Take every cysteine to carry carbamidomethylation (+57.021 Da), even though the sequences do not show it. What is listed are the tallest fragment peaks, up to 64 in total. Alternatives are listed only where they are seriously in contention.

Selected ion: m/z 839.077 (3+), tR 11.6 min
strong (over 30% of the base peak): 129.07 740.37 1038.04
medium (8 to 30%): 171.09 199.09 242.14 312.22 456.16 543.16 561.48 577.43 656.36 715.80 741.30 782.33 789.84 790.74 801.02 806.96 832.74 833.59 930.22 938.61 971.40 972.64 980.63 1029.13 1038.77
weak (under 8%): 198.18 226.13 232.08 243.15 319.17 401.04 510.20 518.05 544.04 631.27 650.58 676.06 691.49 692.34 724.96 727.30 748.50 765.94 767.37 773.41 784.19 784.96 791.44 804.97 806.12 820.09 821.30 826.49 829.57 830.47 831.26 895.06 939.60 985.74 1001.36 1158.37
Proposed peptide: VVLKPTSN[Deamidated]GSSSSGGDQQQLSHSGR at M+1 (80%) or anything else (20%)
Neutral mass: 2514.209 Da (M+1 peak)
Interpreted peaks: 171.09 a2 | 199.09 b2 | 232.08 y2 | 312.22 b3 | 319.17 y3 | 456.16 y4 | 543.16 y5 | 656.36 y6 | 765.94 y15 2+ | 784.19 y7 | 832.74 parent-H2O 3+ | 980.63 y20-H2O 2+ | 1029.13 y21-H2O 2+ | 1038.04 y21 2+

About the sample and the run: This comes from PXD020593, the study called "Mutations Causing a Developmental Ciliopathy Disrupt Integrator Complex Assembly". The study's record names Drosophila melanogaster and Homo sapiens. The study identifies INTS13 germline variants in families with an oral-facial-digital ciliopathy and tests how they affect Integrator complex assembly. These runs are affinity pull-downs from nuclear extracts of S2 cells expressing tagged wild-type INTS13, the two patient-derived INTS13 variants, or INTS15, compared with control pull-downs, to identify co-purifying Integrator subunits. Experimental condition: strain: S2. Proteolytic enzyme: trypsin. Acquisition was done on Orbitrap Fusion. Expect fragment mass errors of up to 0.5 m/z.